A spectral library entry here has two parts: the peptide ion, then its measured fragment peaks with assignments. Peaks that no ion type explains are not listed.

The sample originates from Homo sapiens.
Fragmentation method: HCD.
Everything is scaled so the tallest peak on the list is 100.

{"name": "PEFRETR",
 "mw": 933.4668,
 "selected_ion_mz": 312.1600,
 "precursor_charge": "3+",
 "ions": [[562.2657, 5, "int. EFRE"], [544.2880, 11, "y4-17"], [433.2220, 9, "int. EFR"], [419.2152, 100, "y6^2+"], [410.2097, 30, "y6-18^2+"], [405.2074, 16, "y3"], [387.2036, 4, "y3-18"], [380.6866, 3, "b6^2+"], [354.6937, 73, "y5^2+"], [281.1595, 4, "y4^2+"], [276.1671, 35, "y2"], [272.6484, 3, "y4-17^2+"], [259.1393, 2, "y2-17"], [227.1046, 2, "b2"], [199.1085, 10, "a2"], [175.1193, 52, "y1"], [158.0932, 8, "y1-17"], [157.1091, 4, "y1-18"], [120.0813, 17, "F immonium"], [112.0877, 4, "R-17 immonium"]]}
Probability correct: 0.90

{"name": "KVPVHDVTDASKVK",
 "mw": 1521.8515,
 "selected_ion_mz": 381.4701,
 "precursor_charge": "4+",
 "ions": [[748.4147, 21, "y7"], [648.3463, 32, "y12^2+"], [647.3683, 22, "y6"], [599.8202, 5, "y11^2+"], [550.2881, 17, "y10^2+"], [548.2784, 15, "int. PVHDV"], [541.2828, 5, "y10-18^2+"], [532.3384, 16, "y5"], [496.2592, 7, "b9^2+"], [487.7477, 10, "b9-17^2+"], [465.5891, 5, "y13^3+"], [461.3065, 32, "y4"], [449.2120, 23, "int. PVHD"], [432.5671, 23, "y12^3+"], [407.2641, 7, "b4-17"], [379.7111, 5, "b7-17^2+"], [377.4625, 25, "precursor-17^4+ isotope"], [377.2131, 30, "precursor-17^4+"], [374.2718, 12, "y3"], [365.7028, 4, "y7-18^2+"], [338.6911, 10, "b6^2+"], [330.1771, 8, "b6-17^2+"], [324.1894, 7, "y6^2+"], [266.6750, 21, "y5^2+"], [253.0916, 7, "int. HD"], [246.1794, 18, "y2"], [231.1558, 6, "y4^2+"], [228.1696, 6, "b2"], [216.1335, 10, "int. SK"], [215.1020, 6, "int. DV"], [211.1441, 13, "b2-17"], [197.1277, 5, "int. VP"], [187.1068, 16, "int. DV-28"], [169.1326, 12, "int. VP-28"], [147.1119, 14, "y1"], [130.0854, 9, "y1-17"], [129.1016, 100, "y1-18"], [110.0706, 32, "H immonium"]]}
Probability correct: 0.99

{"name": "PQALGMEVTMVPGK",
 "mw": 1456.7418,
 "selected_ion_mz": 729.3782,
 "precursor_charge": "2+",
 "ions": [[1232.6296, 11, "y12"], [1161.6031, 6, "y11"], [1157.5741, 2, "b11"], [1058.5062, 7, "b10"], [1048.5131, 10, "y10"], [1040.4988, 2, "b10-18"], [991.4930, 5, "y9"], [927.4655, 5, "b9"], [909.4498, 3, "b9-18"], [860.4615, 2, "y8"], [826.4127, 6, "b8"], [727.3427, 6, "b7"], [598.2990, 7, "b6"], [450.2360, 2, "b5-17"], [410.2407, 10, "b4"], [400.2572, 9, "y4"], [382.2460, 7, "y4-18"], [301.1877, 100, "y3"], [297.1563, 36, "b3"], [283.1767, 6, "y3-18"], [242.1507, 2, "int. ALG"], [226.1192, 43, "b2"], [204.1352, 16, "y2"], [198.1238, 10, "a2"], [186.1244, 3, "y2-18"], [155.0820, 3, "int. PG"], [147.1132, 10, "y1"], [130.0871, 2, "y1-17"], [129.1026, 6, "y1-18"]]}
Probability correct: 0.99

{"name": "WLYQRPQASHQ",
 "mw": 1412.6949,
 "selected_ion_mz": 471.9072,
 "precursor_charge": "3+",
 "ions": [[951.4738, 6, "y8"], [823.4200, 6, "y7"], [805.4084, 5, "y7-18"], [667.3185, 19, "y6"], [614.3160, 50, "y10^2+"], [605.8076, 9, "y10-17^2+"], [561.3201, 7, "int. LYQR"], [557.7748, 87, "y9^2+"], [549.2650, 15, "y9-17^2+"], [548.7708, 7, "y9-18^2+"], [476.2404, 28, "y8^2+"], [467.7322, 10, "y8-17^2+"], [466.2296, 11, "precursor-17^3+"], [448.2294, 10, "int. YQR"], [442.2058, 7, "y4"], [412.2132, 8, "y7^2+"], [403.2080, 5, "y7-18^2+"], [371.1686, 11, "y3"], [300.1713, 10, "b2"], [284.1359, 28, "y2"], [272.1762, 70, "a2"], [225.0988, 11, "int. SH"], [159.0921, 100, "W immonium"], [147.0768, 46, "y1"], [136.0761, 21, "Y immonium"], [130.0503, 33, "y1-17"], [110.0718, 74, "H immonium"]]}
Probability correct: 0.99

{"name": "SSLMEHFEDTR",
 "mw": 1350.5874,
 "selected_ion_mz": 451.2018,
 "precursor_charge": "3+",
 "ions": [[1064.4409, 5, "y8"], [933.4026, 15, "y7"], [915.3934, 2, "y7-18"], [804.3599, 20, "y6"], [787.3358, 2, "y6-17"], [667.3018, 36, "y5"], [632.7827, 5, "y10^2+"], [623.7761, 2, "y10-18^2+"], [589.2665, 13, "y9^2+"], [580.2564, 2, "y9-18^2+"], [545.2158, 2, "int. MEHF"], [532.7251, 19, "y8^2+"], [529.2021, 14, "int. HFED"], [520.2344, 13, "y4"], [511.2350, 3, "int. LMEH"], [467.2050, 8, "y7^2+"], [458.1997, 9, "y7-18^2+"], [414.1750, 3, "int. EHF"], [402.6838, 25, "y6^2+"], [398.1475, 8, "int. MEH"], [396.1630, 2, "int. EHF-18"], [391.1920, 6, "y3"], [380.1373, 2, "int. MEH-18"], [285.1334, 4, "int. HF"], [276.1656, 100, "y2"], [270.1436, 6, "b3-18"], [267.1076, 7, "int. EH"], [261.0891, 3, "int. ME"], [259.1387, 3, "y2-17"], [257.1389, 2, "int. HF-28"], [249.0976, 7, "int. EH-18"], [245.1308, 3, "int. LM"], [233.0946, 2, "int. ME-28"], [217.1361, 9, "int. LM-28"], [201.1228, 4, "int. SL"], [183.1123, 2, "int. SL-18"], [175.1183, 6, "y1"], [175.0708, 13, "b2"], [173.1279, 13, "int. SL-28"], [158.0918, 2, "y1-17"], [157.0603, 2, "b2-18"], [147.0759, 24, "a2"], [120.0805, 3, "F immonium"], [110.0712, 12, "H immonium"]]}
Probability correct: 0.99